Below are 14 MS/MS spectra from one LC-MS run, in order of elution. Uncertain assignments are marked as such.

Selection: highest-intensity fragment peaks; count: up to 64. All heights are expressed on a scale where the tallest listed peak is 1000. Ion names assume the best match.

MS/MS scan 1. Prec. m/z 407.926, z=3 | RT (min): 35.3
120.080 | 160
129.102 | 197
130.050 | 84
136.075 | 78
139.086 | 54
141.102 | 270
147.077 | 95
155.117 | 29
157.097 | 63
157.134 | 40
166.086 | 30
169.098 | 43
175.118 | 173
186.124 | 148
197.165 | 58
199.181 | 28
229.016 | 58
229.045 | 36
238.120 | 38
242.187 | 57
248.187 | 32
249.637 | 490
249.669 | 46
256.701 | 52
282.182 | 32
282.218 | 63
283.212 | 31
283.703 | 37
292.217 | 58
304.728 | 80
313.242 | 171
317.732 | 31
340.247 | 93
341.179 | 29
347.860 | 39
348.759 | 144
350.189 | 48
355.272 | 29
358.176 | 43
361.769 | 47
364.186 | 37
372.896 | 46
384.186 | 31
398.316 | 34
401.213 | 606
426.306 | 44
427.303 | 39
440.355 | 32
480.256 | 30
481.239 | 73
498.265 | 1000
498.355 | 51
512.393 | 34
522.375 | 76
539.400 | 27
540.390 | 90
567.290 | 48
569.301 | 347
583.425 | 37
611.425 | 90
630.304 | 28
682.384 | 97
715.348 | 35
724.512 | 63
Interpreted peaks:
| m/z | ion |
|---|---|
| 141.102 | b2-H2O^2 |
| 169.098 | internal AP |
| 175.118 | y1 |
| 186.124 | b1 |
| 242.187 | internal IK |
| 249.637 | y4^2 |
| 282.182 | b2-NH3 |
| 355.272 | internal IKI |
| 384.186 | y3-NH3 |
| 401.213 | y3 |
| 426.306 | internal KIIA |
| 427.303 | b3 |
| 480.256 | y4-H2O |
| 481.239 | y4-NH3 |
| 498.265 | y4 |
| 512.393 | a4 |
| 522.375 | b4-H2O |
| 540.390 | b4 |
| 569.301 | y5 |
| 682.384 | y6 |
| 724.512 | b6 |
Leading candidate: [Carbamidomethyl]-KIKIIAPPER
Chance of being right: 30%
Other possibilities: K[Carbamidomethyl]IKIIAPPER (25%); KIK[Carbamidomethyl]IIAPPER (20%)
Localization is not certain.

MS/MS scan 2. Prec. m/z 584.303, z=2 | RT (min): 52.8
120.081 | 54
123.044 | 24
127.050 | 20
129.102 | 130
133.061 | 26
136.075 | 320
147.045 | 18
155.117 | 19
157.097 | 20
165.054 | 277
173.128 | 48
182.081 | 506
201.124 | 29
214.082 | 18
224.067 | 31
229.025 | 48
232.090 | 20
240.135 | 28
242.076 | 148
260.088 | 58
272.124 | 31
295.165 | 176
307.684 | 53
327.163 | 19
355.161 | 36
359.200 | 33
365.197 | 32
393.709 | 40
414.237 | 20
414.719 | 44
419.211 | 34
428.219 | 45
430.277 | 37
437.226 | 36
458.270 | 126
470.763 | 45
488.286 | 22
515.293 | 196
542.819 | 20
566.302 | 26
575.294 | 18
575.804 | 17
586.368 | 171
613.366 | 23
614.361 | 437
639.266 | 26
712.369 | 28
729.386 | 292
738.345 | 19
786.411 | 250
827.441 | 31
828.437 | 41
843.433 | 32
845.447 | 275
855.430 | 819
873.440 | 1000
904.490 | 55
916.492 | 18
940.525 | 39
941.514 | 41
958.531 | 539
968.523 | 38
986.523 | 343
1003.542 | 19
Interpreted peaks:
| m/z | ion |
|---|---|
| 129.102 | internal VG-CO |
| 136.075 | immonium Y |
| 157.097 | internal VG |
| 173.128 | internal TV-CO |
| 182.081 | y1 |
| 201.124 | internal TV |
| 242.076 | internal DGS-H2O |
| 260.088 | internal DGS |
| 272.124 | internal GVD |
| 295.165 | y2 |
| 307.684 | b6^2 |
| 359.200 | b3 |
| 365.197 | b7^2 |
| 393.709 | b8^2 |
| 428.219 | b9-H2O^2 |
| 430.277 | a4 |
| 437.226 | b9^2 |
| 458.270 | b4 |
| 515.293 | b5 |
| 575.294 | parent-H2O^2 |
| 586.368 | a6 |
| 614.361 | b6 |
| 729.386 | b7 |
| 786.411 | b8 |
| 845.447 | a9 |
| 855.430 | b9-H2O |
| 873.440 | b9 |
| 958.531 | a10 |
| 986.523 | b10 |
Leading candidate: RTTVGVDGSLY
Chance of being right: 99%

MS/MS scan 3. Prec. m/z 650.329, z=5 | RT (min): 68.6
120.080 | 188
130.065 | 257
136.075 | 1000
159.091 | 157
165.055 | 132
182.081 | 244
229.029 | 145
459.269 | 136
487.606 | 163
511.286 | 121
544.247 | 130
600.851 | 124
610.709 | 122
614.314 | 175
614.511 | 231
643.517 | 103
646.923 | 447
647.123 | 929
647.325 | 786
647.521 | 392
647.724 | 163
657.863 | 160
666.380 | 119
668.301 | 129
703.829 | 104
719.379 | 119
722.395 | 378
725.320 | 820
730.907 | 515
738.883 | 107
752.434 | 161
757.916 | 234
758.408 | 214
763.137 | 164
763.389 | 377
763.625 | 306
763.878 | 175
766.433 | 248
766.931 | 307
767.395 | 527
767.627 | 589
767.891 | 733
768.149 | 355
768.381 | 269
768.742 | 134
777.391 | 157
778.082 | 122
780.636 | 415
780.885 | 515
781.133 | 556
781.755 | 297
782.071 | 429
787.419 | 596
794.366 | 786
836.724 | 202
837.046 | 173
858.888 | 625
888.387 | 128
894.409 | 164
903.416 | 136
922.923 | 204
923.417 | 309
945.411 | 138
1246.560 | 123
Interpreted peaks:
| m/z | ion |
|---|---|
| 120.080 | immonium F |
| 136.075 | immonium Y |
| 159.091 | immonium W |
| 182.081 | y1 |
| 487.606 | b13^3 |
| 511.286 | b14^3 |
| 600.851 | b11-NH3^2 |
| 646.923 | parent-NH3^5 |
| 647.123 | parent-NH3^5 iso1 |
| 647.325 | parent-NH3^5 iso2 |
| 647.521 | parent-NH3^5 iso3 |
| 668.301 | y6 |
| 719.379 | b20^3 |
| 722.395 | b13-NH3^2 |
| 725.320 | y7 |
| 730.907 | b13^2 |
| 757.916 | b14-NH3^2 |
| 766.433 | b14^2 |
| 766.931 | b14^2 iso1 |
| 787.419 | b22^3 |
| 794.366 | y15^2 |
| 858.888 | y16^2 |
| 888.387 | y8 |
| 894.409 | y17^2 |
| 922.923 | y18^2 |
| 945.411 | y9 |
| 1246.560 | y12 |
Leading candidate: KGRGLSLSR[Dimethyl]FSWGAEGQRPGFGYGGRASDY
Chance of being right: 10%
Other possibilities: KGR[Dimethyl]GLSLSRFSWGAEGQRPGFGYGGRASDY (10%); K[Dimethyl]GRGLSLSRFSWGAEGQRPGFGYGGRASDY (10%)
Localization is not certain.

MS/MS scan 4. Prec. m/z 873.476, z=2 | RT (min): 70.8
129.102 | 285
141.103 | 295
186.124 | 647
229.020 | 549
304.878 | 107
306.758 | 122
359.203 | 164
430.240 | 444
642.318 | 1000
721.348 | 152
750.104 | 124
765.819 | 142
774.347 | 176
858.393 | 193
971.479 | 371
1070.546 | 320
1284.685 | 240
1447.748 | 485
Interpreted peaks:
| m/z | ion |
|---|---|
| 186.124 | b2 |
| 359.203 | y3 |
| 430.240 | y4 |
| 642.318 | y6 |
| 858.393 | y8 |
| 971.479 | y9 |
| 1070.546 | y10 |
| 1284.685 | y12 |
| 1447.748 | y13 |
Leading candidate: GKLYTLVLTDPDAPSR
Chance of being right: 99%

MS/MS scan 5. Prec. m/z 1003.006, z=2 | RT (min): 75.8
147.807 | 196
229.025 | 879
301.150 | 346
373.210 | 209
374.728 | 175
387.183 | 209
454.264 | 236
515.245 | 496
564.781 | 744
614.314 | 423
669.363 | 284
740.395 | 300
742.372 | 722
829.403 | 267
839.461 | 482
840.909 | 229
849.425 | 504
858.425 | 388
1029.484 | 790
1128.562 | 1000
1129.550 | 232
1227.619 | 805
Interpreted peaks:
| m/z | ion |
|---|---|
| 301.150 | internal SVN |
| 373.210 | y4-H2O |
| 515.245 | b10^2 |
| 564.781 | b11^2 |
| 614.314 | b12^2 |
| 742.372 | b7 |
| 829.403 | b8 |
| 849.425 | b17-H2O^2 |
| 858.425 | b17^2 |
| 1029.484 | b10 |
| 1128.562 | b11 |
| 1227.619 | b12 |
Leading candidate: KEQAN[Deamidated]AVSEAVVSSVNTVAT
Chance of being right: 60%
Other possibilities: KEQ[Deamidated]ANAVSEAVVSSVNTVAT (30%)
Localization is not certain.

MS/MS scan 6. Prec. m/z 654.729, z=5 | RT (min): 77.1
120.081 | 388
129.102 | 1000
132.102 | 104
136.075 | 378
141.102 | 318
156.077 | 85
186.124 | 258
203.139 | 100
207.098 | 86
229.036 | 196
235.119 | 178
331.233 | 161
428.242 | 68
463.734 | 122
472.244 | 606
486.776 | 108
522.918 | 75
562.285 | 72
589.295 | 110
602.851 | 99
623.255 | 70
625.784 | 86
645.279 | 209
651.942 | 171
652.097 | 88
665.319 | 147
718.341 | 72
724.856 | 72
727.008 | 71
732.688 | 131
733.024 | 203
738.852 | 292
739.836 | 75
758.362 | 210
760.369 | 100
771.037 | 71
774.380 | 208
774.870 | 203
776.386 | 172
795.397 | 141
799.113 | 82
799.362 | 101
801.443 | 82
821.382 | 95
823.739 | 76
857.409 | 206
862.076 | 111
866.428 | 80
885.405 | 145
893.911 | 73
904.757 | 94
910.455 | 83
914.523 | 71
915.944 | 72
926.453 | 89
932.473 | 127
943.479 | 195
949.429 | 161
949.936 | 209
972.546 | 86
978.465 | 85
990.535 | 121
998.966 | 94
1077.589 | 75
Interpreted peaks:
| m/z | ion |
|---|---|
| 120.081 | immonium F |
| 132.102 | y1 |
| 136.075 | immonium Y |
| 203.139 | y2 |
| 331.233 | y3 |
| 463.734 | b8-NH3^2 |
| 472.244 | b8^2 |
| 589.295 | b10^2 |
| 623.255 | internal PHLC[Carbamidomethyl]D |
| 776.386 | y19^3 |
| 801.443 | y7 |
| 823.739 | b20^3 |
| 904.757 | b22^3 |
| 910.455 | y15^2 |
| 914.523 | y8 |
| 926.453 | b8-NH3 |
| 943.479 | b8 |
| 1077.589 | y9 |
Leading candidate: KLATDK[Carbamidomethyl]NDPHLC[Carbamidomethyl]DFIETHYLNEQVKAI
Chance of being right: 10%
Other possibilities: KLATD[Carbamidomethyl]KNDPHLC[Carbamidomethyl]DFIETHYLNEQVKAI (10%); KLATDKND[Carbamidomethyl]PHLC[Carbamidomethyl]DFIETHYLNEQVKAI (10%); [Carbamidomethyl]-KLATDKNDPHLC[Carbamidomethyl]DFIETHYLNEQVKAI (5%)
Localization is not certain.

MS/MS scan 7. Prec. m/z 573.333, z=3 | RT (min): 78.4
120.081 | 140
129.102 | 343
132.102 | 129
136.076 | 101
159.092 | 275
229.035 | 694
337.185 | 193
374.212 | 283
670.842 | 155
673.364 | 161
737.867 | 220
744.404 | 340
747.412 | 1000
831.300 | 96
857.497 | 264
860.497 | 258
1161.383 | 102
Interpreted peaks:
| m/z | ion |
|---|---|
| 120.081 | immonium F |
| 337.185 | b6^2 |
| 374.212 | y6^2 |
| 673.364 | b6 |
| 744.404 | b7 |
| 747.412 | y6 |
| 857.497 | b8 |
| 860.497 | y7 |
Leading candidate: KLIGNM[Oxidation]ALLPIRSQF with an M+1 precursor
Chance of being right: 90%

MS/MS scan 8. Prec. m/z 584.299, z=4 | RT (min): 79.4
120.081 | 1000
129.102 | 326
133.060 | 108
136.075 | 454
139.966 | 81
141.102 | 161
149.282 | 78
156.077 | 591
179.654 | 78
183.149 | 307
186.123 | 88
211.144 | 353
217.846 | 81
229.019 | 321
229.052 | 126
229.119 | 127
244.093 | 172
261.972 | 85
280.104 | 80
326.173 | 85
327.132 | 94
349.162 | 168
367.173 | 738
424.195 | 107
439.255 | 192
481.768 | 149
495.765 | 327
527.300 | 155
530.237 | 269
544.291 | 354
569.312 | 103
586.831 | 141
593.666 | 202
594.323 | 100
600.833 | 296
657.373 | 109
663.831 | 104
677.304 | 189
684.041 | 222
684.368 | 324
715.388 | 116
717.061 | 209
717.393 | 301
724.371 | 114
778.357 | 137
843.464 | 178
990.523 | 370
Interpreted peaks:
| m/z | ion |
|---|---|
| 120.081 | immonium F |
| 136.075 | immonium Y |
| 156.077 | y1 |
| 183.149 | internal PL-CO |
| 186.123 | b1 |
| 211.144 | internal PL |
| 229.119 | internal ID |
| 244.093 | internal DQ |
| 349.162 | y3-H2O |
| 367.173 | y3 |
| 439.255 | internal PLID |
| 495.765 | b8^2 |
| 530.237 | y4 |
| 544.291 | b9^2 |
| 600.833 | b10^2 |
| 657.373 | b11^2 |
| 663.831 | y11-H2O^2 |
| 677.304 | y5 |
| 778.357 | y6 |
| 843.464 | b7 |
| 990.523 | b8 |
Leading candidate: [Carbamidomethyl]-KKLGTEEFPLIDQTFYPNH
Chance of being right: 25%
Other possibilities: KK[Carbamidomethyl]LGTEEFPLIDQTFYPNH (15%); KKLGTEE[Carbamidomethyl]FPLIDQTFYPNH (10%); KKLGTE[Carbamidomethyl]EFPLIDQTFYPNH (10%)
Localization is not certain.

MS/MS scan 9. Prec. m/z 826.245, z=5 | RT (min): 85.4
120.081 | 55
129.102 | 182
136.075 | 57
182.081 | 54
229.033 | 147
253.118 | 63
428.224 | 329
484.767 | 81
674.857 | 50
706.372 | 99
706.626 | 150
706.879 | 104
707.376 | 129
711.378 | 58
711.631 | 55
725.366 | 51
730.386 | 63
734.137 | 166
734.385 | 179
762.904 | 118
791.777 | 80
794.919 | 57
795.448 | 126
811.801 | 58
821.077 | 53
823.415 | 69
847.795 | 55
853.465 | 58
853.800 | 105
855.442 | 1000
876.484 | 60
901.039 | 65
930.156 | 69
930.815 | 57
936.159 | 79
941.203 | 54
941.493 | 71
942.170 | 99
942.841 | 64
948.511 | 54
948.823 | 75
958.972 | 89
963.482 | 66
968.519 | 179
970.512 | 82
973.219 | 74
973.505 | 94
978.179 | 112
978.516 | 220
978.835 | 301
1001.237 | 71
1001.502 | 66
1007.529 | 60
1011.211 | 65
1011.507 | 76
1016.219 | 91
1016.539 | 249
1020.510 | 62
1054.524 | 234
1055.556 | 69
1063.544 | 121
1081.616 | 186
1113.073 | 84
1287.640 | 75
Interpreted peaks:
| m/z | ion |
|---|---|
| 120.081 | b3-H2O^2 |
| 428.224 | y7^2 |
| 484.767 | y8^2 |
| 791.777 | b21^3 |
| 853.465 | b23^3 |
| 853.800 | b23^3 iso1 |
| 855.442 | y7 |
| 968.519 | y8 |
| 978.516 | b26^3 |
| 1016.219 | b27^3 |
| 1081.616 | y9 |
Leading candidate: KAGQVIRIIC[Carbamidomethyl]ILSHPIKN[Deamidated]TNDANSC[Carbamidomethyl]QIIIPQNQVNR
Chance of being right: 15%
Other possibilities: KAGQVIRIIC[Carbamidomethyl]ILSHPIKNTN[Deamidated]DANSC[Carbamidomethyl]QIIIPQNQVNR (15%); KAGQVIRIIC[Carbamidomethyl]ILSHPIKNTNDAN[Deamidated]SC[Carbamidomethyl]QIIIPQNQVNR (10%); KAGQ[Deamidated]VIRIIC[Carbamidomethyl]ILSHPIKNTNDANSC[Carbamidomethyl]QIIIPQNQVNR (10%)
Localization is not certain.

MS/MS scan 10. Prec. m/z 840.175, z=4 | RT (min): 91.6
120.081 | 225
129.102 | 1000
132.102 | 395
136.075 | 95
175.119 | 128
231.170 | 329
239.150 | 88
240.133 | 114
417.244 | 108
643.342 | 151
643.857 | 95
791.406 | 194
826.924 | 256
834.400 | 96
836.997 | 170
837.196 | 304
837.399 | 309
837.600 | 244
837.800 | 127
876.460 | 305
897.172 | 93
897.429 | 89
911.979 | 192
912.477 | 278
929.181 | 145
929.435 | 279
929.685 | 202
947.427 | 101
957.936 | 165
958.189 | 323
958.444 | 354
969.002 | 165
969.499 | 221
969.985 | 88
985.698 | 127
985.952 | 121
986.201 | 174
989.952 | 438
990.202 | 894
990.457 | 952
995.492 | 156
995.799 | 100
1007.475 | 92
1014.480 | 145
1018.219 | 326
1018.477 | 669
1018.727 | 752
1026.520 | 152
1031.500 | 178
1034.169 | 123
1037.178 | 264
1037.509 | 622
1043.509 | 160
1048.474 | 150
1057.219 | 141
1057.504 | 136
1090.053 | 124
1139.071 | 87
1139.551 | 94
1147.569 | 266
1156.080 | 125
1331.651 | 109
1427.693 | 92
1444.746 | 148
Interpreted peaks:
| m/z | ion |
|---|---|
| 120.081 | b2-H2O^2 |
| 132.102 | y1 |
| 231.170 | y2 |
| 239.150 | b2-H2O |
| 240.133 | b2-NH3 |
| 643.342 | b6 |
| 791.406 | b15^2 |
| 826.924 | b16^2 |
| 876.460 | b17^2 |
| 911.979 | b18^2 |
| 912.477 | b18^2 iso1 |
| 947.427 | b9 |
| 969.002 | b19^2 |
| 969.499 | b19^2 iso1 |
| 1048.474 | b10 |
| 1090.053 | b21^2 |
| 1147.569 | b22^2 |
| 1331.651 | b13 |
| 1444.746 | b14 |
Leading candidate: KQTIGN[Deamidated]SC[Carbamidomethyl]GTIGLIHAVANNQDKLGFEDGSVL
Chance of being right: 80%
Other possibilities: KQ[Deamidated]TIGNSC[Carbamidomethyl]GTIGLIHAVANNQDKLGFEDGSVL (5%)
Localization is not certain.

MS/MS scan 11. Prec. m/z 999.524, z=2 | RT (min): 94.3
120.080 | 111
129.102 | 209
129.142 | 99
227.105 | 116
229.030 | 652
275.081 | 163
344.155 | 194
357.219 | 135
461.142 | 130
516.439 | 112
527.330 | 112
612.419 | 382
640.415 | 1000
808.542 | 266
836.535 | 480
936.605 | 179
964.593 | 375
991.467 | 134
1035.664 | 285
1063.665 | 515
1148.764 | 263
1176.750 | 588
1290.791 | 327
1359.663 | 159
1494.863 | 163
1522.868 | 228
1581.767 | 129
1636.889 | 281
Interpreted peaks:
| m/z | ion |
|---|---|
| 275.081 | internal NC[Carbamidomethyl] |
| 344.155 | y4-H2O |
| 461.142 | internal NC[Carbamidomethyl]AD |
| 527.330 | b5 |
| 612.419 | a6 |
| 640.415 | b6 |
| 808.542 | a8 |
| 836.535 | b8 |
| 936.605 | a10 |
| 964.593 | b10 |
| 1035.664 | a11 |
| 1063.665 | b11 |
| 1176.750 | b12 |
| 1290.791 | b13 |
| 1636.889 | b16 |
Leading candidate: RISLGLPVGAVINC[Carbamidomethyl]ADNTGA
Chance of being right: 90%

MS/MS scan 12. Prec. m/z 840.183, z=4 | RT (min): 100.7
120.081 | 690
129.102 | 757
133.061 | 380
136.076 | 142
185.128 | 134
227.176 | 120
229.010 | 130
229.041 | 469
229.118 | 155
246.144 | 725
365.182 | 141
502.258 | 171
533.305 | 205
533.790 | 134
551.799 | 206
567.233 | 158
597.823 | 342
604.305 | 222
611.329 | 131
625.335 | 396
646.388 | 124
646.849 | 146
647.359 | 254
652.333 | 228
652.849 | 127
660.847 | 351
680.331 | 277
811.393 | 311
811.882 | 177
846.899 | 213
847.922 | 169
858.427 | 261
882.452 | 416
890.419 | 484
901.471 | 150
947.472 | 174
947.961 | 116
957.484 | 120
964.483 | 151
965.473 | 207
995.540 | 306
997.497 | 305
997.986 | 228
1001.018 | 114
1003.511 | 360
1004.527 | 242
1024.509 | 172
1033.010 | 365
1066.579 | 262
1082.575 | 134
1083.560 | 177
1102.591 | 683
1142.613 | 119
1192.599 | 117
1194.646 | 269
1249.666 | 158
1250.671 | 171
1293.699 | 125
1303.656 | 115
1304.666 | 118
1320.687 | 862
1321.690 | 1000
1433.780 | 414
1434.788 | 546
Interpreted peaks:
| m/z | ion |
|---|---|
| 129.102 | y1-H2O |
| 365.182 | y3 |
| 533.790 | b10^2 |
| 567.233 | y5 |
| 597.823 | b11^2 |
| 647.359 | b12^2 |
| 680.331 | y6 |
| 811.393 | y15^2 |
| 846.899 | y16^2 |
| 858.427 | y17-CH4SO^2 |
| 882.452 | b8 |
| 890.419 | y17^2 |
| 964.483 | y9 |
| 995.540 | b9 |
| 997.497 | y19^2 |
| 1003.511 | b20-H2O^2 |
| 1024.509 | y20-NH3^2 |
| 1033.010 | y20^2 |
| 1066.579 | b10 |
| 1142.613 | y11-CH4SO |
| 1194.646 | b11 |
| 1293.699 | b12 |
Leading candidate: KPVTTPEEIAQVATISAN[Deamidated]GDKEIGNIISDAM[Oxidation]K
Chance of being right: 80%
Other possibilities: KPVTTPEEIAQVATISANGDKEIGN[Deamidated]IISDAM[Oxidation]K (10%)
Localization is not certain.

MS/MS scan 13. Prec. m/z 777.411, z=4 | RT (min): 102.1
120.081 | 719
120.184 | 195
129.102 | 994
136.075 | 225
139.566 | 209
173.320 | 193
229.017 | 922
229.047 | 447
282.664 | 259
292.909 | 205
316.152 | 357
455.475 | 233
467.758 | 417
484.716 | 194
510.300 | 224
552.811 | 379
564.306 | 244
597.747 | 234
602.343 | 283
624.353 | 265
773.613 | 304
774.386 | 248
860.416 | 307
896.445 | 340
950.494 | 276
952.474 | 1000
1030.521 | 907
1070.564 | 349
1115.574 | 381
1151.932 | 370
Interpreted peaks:
| m/z | ion |
|---|---|
| 282.664 | b5^2 |
| 467.758 | b9^2 |
| 552.811 | b11^2 |
| 602.343 | b12^2 |
| 860.416 | y15^2 |
| 952.474 | y17^2 |
| 1030.521 | y19^2 |
| 1115.574 | y21^2 |
Leading candidate: KVAH[Carbamidomethyl]ALAEGLGVIAC[Carbamidomethyl]IGEKLDEREAGITE
Chance of being right: 30%
Other possibilities: KVAHALAE[Carbamidomethyl]GLGVIAC[Carbamidomethyl]IGEKLDEREAGITE (5%)
Localization is not certain.

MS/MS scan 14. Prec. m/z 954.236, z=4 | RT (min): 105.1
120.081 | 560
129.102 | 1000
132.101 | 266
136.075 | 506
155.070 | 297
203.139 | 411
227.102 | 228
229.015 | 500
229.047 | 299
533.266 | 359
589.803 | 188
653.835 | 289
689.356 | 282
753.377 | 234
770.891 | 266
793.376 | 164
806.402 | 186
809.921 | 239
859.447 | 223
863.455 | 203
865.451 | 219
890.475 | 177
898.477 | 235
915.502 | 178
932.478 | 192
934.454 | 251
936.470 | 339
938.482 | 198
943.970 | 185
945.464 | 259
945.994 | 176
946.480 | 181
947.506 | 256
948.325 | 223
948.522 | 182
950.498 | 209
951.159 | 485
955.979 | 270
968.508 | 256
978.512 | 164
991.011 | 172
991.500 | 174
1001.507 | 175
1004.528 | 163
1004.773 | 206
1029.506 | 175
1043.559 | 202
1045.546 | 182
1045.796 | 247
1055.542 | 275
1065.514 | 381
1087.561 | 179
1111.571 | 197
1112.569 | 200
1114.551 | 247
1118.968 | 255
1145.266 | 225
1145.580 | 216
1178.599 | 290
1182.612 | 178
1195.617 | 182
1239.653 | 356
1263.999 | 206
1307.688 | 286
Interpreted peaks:
| m/z | ion |
|---|---|
| 132.101 | y1 |
| 136.075 | immonium Y |
| 203.139 | y2 |
| 533.266 | b9^2 |
| 589.803 | b10^2 |
| 653.835 | b11^2 |
| 689.356 | b12^2 |
| 753.377 | b13^2 |
| 809.921 | b14^2 |
| 865.451 | b7 |
| 898.477 | y9-NH3 |
| 915.502 | y9 |
| 936.470 | b8 |
| 943.970 | y18-NH3^2 |
| 946.480 | b16-H2O^2 |
| 991.011 | b17^2 |
| 1065.514 | b9 |
| 1111.571 | b19^2 |
| 1112.569 | y11-NH3 |
| 1145.580 | y21-H2O^2 |
| 1178.599 | b10 |
| 1195.617 | b21-H2O^2 |
Leading candidate: KVHEEEIAELQAQIQYAQISVEM[Oxidation]DVTKPDLSAAL with an M+1 precursor
Chance of being right: 90%

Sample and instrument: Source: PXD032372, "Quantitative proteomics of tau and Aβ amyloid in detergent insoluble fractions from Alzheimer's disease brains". Species: Homo sapiens. The sample: material: frontal cortex; clinical group: Alzheimer's disease. For digestion, Lys-N was used. The fragmentation method was HCD, and the measurements were made on Orbitrap Eclipse.